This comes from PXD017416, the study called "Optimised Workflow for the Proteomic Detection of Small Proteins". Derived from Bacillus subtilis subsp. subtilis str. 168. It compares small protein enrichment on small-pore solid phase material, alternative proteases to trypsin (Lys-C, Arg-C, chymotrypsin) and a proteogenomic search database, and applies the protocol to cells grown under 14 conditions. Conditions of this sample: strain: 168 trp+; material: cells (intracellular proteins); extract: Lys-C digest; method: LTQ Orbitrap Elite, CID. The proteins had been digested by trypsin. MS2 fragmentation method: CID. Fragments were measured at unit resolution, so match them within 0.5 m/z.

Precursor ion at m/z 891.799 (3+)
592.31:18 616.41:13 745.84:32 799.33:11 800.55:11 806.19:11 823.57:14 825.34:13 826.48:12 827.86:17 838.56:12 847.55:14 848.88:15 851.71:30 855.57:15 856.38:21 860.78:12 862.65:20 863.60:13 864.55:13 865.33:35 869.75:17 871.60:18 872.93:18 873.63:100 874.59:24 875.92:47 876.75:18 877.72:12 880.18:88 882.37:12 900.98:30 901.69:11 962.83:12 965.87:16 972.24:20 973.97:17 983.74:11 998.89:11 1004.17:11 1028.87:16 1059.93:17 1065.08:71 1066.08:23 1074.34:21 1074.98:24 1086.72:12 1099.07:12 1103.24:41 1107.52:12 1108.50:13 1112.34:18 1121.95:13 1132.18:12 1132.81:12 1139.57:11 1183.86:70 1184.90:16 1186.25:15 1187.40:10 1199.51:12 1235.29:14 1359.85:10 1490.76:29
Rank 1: ALN(+0.98)GM(+15.99)DSLLSIVQMPGGVPVATTSIGK
Certainty: highly likely, 85%
Mods: deamidation on N3 and oxidation on M5
Chemical formula: C115H197N29O39S2
Intensity explained: 31%
Cleavages seen: 7 of 26
Protein match: N5-carboxyaminoimidazole ribonucleotide mutase (purE, P12044)
Species: Bacillus subtilis
Measured neutral mass: 2672.375 Da
Fragment assignments: 873.63 (y9), 1183.86 (y13), 745.84 (b14 2+), 851.71 (b17 2+), 900.98 (b18 2+), 1490.76 (b14), 874.59 (y9 iso1), 592.31 (y13 2+), 871.60 (y18 2+), 1184.90 (y13 iso1), 855.57 (y9-H2O), 1132.81 (b11), 1086.72 (y12), 1359.85 (b13)